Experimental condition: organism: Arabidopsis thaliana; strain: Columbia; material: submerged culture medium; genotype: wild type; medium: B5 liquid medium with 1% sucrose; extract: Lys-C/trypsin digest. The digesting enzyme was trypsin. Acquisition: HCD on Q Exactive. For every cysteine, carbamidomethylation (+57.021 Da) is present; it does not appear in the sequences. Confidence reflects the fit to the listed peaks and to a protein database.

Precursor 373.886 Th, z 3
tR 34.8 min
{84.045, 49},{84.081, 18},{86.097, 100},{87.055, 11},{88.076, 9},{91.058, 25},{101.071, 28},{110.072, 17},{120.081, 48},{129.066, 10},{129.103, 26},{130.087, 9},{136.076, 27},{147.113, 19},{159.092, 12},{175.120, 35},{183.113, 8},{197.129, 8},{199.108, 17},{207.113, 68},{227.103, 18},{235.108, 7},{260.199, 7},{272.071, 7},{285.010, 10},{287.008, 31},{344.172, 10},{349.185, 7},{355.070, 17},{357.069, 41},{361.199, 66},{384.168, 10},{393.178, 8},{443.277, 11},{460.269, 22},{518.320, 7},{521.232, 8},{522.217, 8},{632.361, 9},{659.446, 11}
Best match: SFPELGLTKK
Probability: 90%
Modifications: none
Theoretical neutral mass: 1118.6336 Da
Share of listed intensity explained: 43%
Cleavages seen: 3 of 9
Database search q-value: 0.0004
Precursor neutral mass: 1118.636 Da
Residues the ladder does not order: S1-F2, P3-E4, L5-K9
Explained peaks:
- 147.113: y1
- 659.446: y6
- 443.277: y8++
- 235.108: b2
- 129.103: y1-H2O
- 130.087: y1-NH3
- 207.113: a2
- 84.045: imm(E-H2O)
- 84.081: imm(K-NH3)
- 86.097: imm(L/I)
- 120.081: imm(F)